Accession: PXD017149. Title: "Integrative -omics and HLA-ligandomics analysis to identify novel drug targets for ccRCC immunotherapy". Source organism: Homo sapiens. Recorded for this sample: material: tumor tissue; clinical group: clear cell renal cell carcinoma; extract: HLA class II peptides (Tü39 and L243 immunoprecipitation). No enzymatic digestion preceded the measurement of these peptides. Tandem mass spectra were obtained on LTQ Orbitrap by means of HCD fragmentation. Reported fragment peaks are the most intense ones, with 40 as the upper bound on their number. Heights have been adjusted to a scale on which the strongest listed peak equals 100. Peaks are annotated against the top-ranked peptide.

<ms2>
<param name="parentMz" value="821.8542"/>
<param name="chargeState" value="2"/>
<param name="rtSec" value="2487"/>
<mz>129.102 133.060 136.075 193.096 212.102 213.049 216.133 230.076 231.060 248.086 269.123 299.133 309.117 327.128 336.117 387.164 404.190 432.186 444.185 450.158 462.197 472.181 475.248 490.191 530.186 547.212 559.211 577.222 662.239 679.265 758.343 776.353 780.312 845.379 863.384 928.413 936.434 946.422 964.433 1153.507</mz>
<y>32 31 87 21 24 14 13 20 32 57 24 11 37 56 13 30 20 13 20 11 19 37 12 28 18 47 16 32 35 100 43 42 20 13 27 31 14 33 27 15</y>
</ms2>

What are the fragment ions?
{"y1+": 133.06, "imm Y": 136.08, "int(PN)": 212.10, "int(SK)": 216.13, "y2-H2O+": 230.08, "y2-NH3+": 231.06, "y2+": 248.09, "int(PNG)": 269.12, "a4+": 299.13, "b4-H2O+": 309.12, "b4+": 327.13, "int(GYD)": 336.12, "int(PNGY)": 432.19, "y4-H2O+": 450.16, "a5+": 462.20, "b5-H2O+": 472.18, "b5+": 490.19, "int(PNGYD)": 547.21, "b6-H2O+": 559.21, "b6+": 577.22, "y6-NH3+": 662.24, "y6+": 679.27, "b8-H2O+": 758.34, "b8+": 776.35, "y7+": 780.31, "b9-H2O+": 845.38, "b9+": 863.38, "a10+": 936.43, "b10-H2O+": 946.42, "b10+": 964.43, "y11+": 1153.51}

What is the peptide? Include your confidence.
[Gln->pyro-Glu]-QGGTYSKASTPNGYDN
Reliability: high
Alternative assignments: none in contention

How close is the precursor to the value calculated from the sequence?
From the calculated m/z, 821.8526, an error of +1.9 ppm follows.

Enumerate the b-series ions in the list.
b4, b5, b6, b8, b9 and b10.

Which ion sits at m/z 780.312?
That peak, m/z 780.312, is y7+: the last 7 residues (TPNGYDN), charge 1+.

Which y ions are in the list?
y1, y2, y6, y7 and y11.